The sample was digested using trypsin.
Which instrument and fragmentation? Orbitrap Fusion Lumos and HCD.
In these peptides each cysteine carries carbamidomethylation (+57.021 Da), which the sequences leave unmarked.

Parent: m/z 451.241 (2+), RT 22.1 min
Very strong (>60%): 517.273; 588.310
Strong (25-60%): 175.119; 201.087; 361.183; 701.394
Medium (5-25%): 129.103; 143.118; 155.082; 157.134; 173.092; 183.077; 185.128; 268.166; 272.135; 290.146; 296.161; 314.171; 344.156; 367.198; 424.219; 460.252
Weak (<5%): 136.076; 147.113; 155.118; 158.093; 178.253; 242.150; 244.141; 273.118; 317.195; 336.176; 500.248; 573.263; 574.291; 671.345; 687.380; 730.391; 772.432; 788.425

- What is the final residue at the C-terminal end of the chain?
  Arginine, written R.

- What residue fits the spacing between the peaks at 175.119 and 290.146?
  The observed gap, 115.027, agrees with the residue mass of aspartate (D), 115.027.

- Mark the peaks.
  y1 (175.119), y2 (290.146), y3 (361.183), y4 (460.252), y5 (517.273), y6 (588.310), y7 (701.394), y8 (772.432), b2 (201.087), b3 (314.171), y1-NH3 (158.093), y2-H2O (272.135), y2-NH3 (273.118), y3-NH3 (344.156), y5-NH3 (500.248), b2-H2O (183.077), b3-H2O (296.161), b4-H2O (367.198), b5-H2O (424.219), a2 (173.092), internal AL-CO (157.134), internal AL (185.128), internal LAG (242.150)

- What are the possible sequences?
  EALAGVADR
Probability correct: 99%